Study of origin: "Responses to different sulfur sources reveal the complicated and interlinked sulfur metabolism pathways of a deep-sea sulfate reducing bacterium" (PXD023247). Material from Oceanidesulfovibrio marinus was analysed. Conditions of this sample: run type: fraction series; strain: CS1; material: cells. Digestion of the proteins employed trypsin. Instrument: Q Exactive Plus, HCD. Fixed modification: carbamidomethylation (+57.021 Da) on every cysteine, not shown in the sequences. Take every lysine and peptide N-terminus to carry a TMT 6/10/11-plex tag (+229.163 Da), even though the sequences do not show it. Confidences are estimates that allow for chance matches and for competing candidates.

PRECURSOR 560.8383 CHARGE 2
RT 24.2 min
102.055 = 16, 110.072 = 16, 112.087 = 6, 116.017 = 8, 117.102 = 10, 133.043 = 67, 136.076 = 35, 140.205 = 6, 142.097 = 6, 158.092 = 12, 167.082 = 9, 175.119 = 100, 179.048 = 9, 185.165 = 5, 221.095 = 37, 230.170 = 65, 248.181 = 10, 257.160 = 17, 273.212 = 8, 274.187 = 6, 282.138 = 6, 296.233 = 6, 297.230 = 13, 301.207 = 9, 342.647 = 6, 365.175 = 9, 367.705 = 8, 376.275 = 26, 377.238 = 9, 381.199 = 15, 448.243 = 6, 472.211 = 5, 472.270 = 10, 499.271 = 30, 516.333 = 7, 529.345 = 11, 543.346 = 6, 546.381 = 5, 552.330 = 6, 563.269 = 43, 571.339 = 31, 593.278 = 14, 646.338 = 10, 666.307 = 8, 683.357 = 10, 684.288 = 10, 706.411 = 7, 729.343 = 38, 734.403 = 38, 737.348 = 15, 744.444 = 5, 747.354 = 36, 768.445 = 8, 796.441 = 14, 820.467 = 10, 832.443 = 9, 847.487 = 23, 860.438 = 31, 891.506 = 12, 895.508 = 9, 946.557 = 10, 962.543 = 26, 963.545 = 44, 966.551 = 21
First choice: AGNVYIVR (very high)
Elemental formula: C48[13C]4H86N13[15N]O13 | Matched intensity: 35% | Observed mass: 1119.662 Da | Residues whose order the peaks leave open: G2-N3
Fragment assignments: 112.087 imm. R-NH3, 136.076 imm. Y, 158.092 y(1)-NH3, 175.119 y(1), 230.170 tag ion, 257.160 y(2)-NH3, 273.212 a(1), 274.187 y(2), 301.207 b(1), 472.270 b(3), 543.346 a(4), 571.339 b(4), 706.411 a(5), 734.403 b(5), 820.467 y(7), 847.487 b(6), 946.557 b(7)